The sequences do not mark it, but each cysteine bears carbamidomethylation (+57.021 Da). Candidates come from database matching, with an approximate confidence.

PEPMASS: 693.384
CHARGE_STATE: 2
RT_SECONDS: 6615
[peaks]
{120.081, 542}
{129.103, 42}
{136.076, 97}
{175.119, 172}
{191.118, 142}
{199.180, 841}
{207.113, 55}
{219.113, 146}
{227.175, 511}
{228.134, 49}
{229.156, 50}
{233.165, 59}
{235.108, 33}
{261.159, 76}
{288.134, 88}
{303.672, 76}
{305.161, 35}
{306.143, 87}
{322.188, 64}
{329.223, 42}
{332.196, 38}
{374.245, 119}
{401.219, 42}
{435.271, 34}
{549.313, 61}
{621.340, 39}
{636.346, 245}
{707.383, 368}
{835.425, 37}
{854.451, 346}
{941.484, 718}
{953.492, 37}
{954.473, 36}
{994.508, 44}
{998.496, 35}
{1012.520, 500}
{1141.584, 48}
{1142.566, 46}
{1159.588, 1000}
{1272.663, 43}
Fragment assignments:
| m/z | ion |
|---|---|
| 175.119 | y(1)+ +R |
| 322.188 | y(2)+ +F |
| 435.271 | y(3)+ +I |
| 549.313 | y(4)+ +N |
| 636.346 | y(5)+ +S |
| 707.383 | y(6)+ +A |
| 854.451 | y(7)+ +F |
| 941.484 | y(8)+ +S |
| 1012.520 | y(9)+ +A |
| 1159.588 | y(10)+ +F |
| 1272.663 | y(11)+ +I |
| 227.175 | b(2)+ +II |
| 374.245 | b(3)+ +F |
| 305.161 | y(2)-NH3+ |
| 994.508 | y(9)-H2O+ |
| 1141.584 | y(10)-H2O+ |
| 1142.566 | y(10)-NH3+ |
| 199.180 | a(2)+ |
| 191.118 | int. FA-CO |
| 207.113 | int. SF-CO |
| 219.113 | int. FA |
| 228.134 | int. NI |
| 233.165 | int. IF-CO |
| 235.108 | int. SF |
| 261.159 | int. IF |
| 288.134 | int. FAS-H2O |
| 306.143 | int. FAS |
| 332.196 | int. IFA |
| 120.081 | immonium F |
Assignment: IIFASFASNIFR
ID confidence: 0.99
Formula: C67H100N16O16 | Monoisotopic mass: 1384.7503 Da | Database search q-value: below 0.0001 | Source protein: Ribonuclease J (rnj, A0AAX1K145) | Residues: 228-239 | Organism: Streptococcus mutans | Observed mass: 1384.753 Da

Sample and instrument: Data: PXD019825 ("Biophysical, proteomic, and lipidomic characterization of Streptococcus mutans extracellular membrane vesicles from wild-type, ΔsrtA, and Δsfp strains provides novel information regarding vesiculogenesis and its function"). Taxon: Streptococcus mutans serotype C. The sample: material: cytoplasmic membrane; medium: Terleckyj defined medium; genotype: wild type. Cleaved with trypsin. Spectra were acquired on Q Exactive HF.